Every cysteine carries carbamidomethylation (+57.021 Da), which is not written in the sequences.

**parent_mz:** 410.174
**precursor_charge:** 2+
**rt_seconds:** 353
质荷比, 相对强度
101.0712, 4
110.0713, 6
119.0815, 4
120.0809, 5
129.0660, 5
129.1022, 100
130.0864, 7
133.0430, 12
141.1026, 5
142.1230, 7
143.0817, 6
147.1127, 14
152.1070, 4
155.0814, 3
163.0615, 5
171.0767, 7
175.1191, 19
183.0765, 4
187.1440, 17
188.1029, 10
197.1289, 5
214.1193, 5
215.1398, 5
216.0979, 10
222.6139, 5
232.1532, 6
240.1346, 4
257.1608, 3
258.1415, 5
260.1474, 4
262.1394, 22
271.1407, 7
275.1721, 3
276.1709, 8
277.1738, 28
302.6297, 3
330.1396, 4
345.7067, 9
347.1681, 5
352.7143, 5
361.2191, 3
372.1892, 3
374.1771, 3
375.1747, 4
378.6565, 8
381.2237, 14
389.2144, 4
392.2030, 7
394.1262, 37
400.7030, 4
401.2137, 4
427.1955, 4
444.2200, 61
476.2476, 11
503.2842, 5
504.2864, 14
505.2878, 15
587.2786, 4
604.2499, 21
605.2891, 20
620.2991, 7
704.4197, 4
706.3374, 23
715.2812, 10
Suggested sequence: NTCPGDR (prob. 0.95)
Modified residues: only the fixed ones
Molecular formula: C30H50N12O13S
Theoretical neutral mass: 818.3341 Da
Bonds covered: 4 of 6
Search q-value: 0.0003
Residues whose order the peaks leave open: N1-T2, G5-D6
Ion assignments:
444.2200: y4
604.2499: y5
175.1191: y1
133.0430: imm. C(cam)
216.0979: b2
188.1029: a2
222.6139: y4^2
347.1681: y3
427.1955: y4-NH3
330.1396: y3-NH3
302.6297: y5^2

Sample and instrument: The study covers Homo sapiens and Mus musculus. The sample: material: pancreatic islets. enzyme=trypsin. Precursors were fragmented using HCD; instrument: Q Exactive.